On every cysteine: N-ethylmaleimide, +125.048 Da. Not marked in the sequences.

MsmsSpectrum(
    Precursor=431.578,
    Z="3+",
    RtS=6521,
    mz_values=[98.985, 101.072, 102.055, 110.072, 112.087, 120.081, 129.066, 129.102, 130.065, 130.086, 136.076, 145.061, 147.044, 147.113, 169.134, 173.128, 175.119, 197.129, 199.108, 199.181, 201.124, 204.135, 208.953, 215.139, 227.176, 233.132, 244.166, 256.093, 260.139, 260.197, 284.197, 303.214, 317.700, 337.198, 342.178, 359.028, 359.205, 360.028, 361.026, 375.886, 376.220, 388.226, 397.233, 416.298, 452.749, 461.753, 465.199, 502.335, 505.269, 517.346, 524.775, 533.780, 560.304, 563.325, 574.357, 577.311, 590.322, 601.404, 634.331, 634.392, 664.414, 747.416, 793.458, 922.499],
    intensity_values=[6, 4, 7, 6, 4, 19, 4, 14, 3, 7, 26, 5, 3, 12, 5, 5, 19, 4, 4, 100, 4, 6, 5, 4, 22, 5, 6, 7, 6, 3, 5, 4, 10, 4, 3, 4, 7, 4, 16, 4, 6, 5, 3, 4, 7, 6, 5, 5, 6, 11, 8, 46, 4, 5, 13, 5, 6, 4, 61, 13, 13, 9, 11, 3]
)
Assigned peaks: imm E = 102.06, imm R-NH3 = 112.09, imm F = 120.08, internal-GS = 145.06, y1 = 175.12, internal-TL-H2O = 197.13, a2 = 199.18, internal-TL = 215.14, b2 = 227.18, b3 = 284.20, y2 = 303.21, y6-H2O^2+ = 388.23, y6^2+ = 397.23, y3 = 416.30, y7-H2O^2+ = 452.75, y7^2+ = 461.75, y8^2+ = 505.27, y4 = 517.35, y9-H2O^2+ = 524.78, y9^2+ = 533.78, y10^2+ = 590.32, y5 = 664.41, y6 = 793.46, y7 = 922.50
Interpretation: LIGSEEFTLKR [99%]
Formula: C58H97N15O18 | Share of listed intensity explained: 50% | Source protein: valine--tRNA ligase (ValRS-m, Q9VSR7) | Location: 507-517 | Order not fixed by the main ion series: none

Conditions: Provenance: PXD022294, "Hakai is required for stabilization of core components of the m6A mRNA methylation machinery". The sample was obtained from Drosophila melanogaster. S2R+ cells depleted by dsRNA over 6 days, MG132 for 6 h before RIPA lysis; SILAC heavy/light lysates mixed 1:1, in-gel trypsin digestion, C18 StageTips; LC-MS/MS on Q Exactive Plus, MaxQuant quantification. Recorded for this sample: strain: S2R+; material: cells; genotype: control knockdown (lacZ dsRNA). The sample was digested using trypsin. MS instrument: Q Exactive Plus | fragmentation: HCD.